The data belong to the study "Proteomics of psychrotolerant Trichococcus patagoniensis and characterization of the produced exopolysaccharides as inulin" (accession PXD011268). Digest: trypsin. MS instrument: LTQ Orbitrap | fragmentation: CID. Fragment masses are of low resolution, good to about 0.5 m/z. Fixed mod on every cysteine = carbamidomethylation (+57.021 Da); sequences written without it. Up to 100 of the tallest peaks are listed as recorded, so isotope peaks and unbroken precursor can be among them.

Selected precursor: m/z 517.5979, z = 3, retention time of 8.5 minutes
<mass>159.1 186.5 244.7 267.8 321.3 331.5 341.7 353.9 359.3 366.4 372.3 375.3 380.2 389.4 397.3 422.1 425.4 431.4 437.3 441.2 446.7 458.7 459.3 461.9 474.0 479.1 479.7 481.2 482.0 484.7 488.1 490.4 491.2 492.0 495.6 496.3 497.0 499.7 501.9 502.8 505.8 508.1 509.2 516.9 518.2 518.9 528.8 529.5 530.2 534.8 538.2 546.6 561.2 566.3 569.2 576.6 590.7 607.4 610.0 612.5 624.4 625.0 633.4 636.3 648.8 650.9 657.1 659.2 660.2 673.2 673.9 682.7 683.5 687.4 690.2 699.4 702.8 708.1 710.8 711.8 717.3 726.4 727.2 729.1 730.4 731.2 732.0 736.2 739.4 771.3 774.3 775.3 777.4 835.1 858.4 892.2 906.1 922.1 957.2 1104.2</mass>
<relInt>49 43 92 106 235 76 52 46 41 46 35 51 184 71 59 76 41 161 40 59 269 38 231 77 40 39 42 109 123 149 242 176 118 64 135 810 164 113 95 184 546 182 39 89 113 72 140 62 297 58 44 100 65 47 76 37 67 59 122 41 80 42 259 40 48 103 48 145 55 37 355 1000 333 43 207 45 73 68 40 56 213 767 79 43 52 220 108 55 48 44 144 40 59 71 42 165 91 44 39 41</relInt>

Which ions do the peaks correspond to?
682.7	y12^2+
726.4	y13^2+
673.9	y12-18^2+
530.2	y5
446.7	b8^2+
633.4	y11^2+
459.3	y4
717.3	y13-18^2+
690.2	b6
431.4	y8^2+
484.7	y13^3+
659.2	y6
774.3	y7
495.6	y9^2+
546.6	b10^2+
569.2	y10^2+
702.8	b13^2+
561.2	b5
777.4	b7
441.2	y4-18
660.2	y6 isotope
159.1	a2
775.3	y7 isotope
372.3	y3

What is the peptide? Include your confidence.
VSVKM[Oxidation]ESDEASKPK
Match confidence: 0.99

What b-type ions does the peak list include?
b5, b6, b7, b8, b10 and b13.

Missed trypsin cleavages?
1, located after K4.

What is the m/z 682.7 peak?
Peak at m/z 682.7, assigned y12^2+: the last 12 residues (VKMESDEASKPK), charge 2+.

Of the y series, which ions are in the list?
y3, y4, y5, y6, y7, y8, y9, y10, y11, y12 and y13.